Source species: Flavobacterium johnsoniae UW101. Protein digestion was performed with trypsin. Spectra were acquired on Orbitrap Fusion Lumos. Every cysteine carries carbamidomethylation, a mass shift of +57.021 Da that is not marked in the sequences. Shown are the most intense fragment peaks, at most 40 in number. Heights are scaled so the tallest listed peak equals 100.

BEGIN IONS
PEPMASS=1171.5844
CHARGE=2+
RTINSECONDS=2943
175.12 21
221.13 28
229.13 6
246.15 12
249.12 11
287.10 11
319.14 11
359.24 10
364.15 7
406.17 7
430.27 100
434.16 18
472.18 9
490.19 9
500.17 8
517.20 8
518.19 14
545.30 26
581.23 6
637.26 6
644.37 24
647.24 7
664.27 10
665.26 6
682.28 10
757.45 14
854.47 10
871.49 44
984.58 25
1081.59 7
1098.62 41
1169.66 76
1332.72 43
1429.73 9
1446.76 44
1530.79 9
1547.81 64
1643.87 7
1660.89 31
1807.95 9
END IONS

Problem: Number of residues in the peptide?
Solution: Its length is 21 residues.

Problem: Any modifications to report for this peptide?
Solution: Modifications to report: none.

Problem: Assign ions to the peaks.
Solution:
ion	m/z
y1	175.12
y2	246.15
y3	359.24
y4	430.27
y5	545.30
y6	644.37
y7	757.45
y8	871.49
y9	984.58
y10	1098.62
y11	1169.66
y12	1332.72
y13	1446.76
y14	1547.81
y15	1660.89
y16	1807.95
b2	249.12
b3	364.15
b6	682.28
y2-NH3	229.13
y8-NH3	854.47
y10-NH3	1081.59
y13-NH3	1429.73
y14-NH3	1530.79
y15-NH3	1643.87
b5-H2O	517.20
b5-NH3	518.19
b6-H2O	664.27
b6-NH3	665.26
a2	221.13
DGN internal	287.10
GNF internal	319.14
FDGN internal	434.16

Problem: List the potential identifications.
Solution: TFDGNFLTNYANINIVDALAR, high

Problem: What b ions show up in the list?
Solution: b2, b3 and b6.

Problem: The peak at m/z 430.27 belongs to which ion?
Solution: The m/z 430.27 peak is y4, meaning the last 4 residues (ALAR), charge 1+.

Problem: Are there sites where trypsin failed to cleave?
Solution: Zero missed sites.